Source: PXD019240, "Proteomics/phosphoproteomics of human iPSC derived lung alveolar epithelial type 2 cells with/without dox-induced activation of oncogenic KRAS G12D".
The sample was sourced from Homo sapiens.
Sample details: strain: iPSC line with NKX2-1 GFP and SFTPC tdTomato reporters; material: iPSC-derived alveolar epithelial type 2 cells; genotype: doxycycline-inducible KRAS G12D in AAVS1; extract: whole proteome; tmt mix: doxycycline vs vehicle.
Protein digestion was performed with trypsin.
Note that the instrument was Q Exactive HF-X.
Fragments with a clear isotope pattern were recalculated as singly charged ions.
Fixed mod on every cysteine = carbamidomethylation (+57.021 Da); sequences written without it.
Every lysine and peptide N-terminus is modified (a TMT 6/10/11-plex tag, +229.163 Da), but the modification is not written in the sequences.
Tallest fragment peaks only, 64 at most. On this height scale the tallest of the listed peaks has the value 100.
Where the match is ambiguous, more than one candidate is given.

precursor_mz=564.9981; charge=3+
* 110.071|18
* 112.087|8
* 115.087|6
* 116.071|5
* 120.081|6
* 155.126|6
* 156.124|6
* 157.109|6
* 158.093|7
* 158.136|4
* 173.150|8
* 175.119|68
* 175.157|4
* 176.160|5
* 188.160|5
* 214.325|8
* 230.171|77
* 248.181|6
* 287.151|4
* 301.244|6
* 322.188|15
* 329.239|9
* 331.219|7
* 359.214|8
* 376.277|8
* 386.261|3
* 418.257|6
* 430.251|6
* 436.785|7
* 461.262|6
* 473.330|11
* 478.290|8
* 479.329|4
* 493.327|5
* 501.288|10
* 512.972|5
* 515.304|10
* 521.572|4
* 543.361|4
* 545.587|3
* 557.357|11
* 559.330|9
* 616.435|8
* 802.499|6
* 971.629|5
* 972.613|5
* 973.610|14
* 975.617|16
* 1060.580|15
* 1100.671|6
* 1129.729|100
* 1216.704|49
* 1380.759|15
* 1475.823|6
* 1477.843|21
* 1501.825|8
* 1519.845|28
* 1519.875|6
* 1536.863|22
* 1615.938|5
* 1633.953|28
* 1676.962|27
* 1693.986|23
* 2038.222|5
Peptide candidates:
- EAALKEDFRR (prob. 99%)
Formula: C69[13C]8H127N19[15N]2O21 | Theoretical neutral mass: 1691.9724 Da | Precursor error: +0.0 ppm | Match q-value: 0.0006 | Protein: SUN domain-containing protein 2 (SUN2, Q9UH99) | Organism: Homo sapiens | Measured neutral mass: 1691.972 Da
Explained peaks:
mz,ion
230.171,tag ion
175.119,y1
501.288,b3
112.087,imm. R-NH3
359.214,b1
478.290,y3
331.219,y2
158.093,y1-NH3
120.081,imm. F
430.251,b2
1100.671,b6
157.109,y1-H2O
461.262,y3-NH3
971.629,b5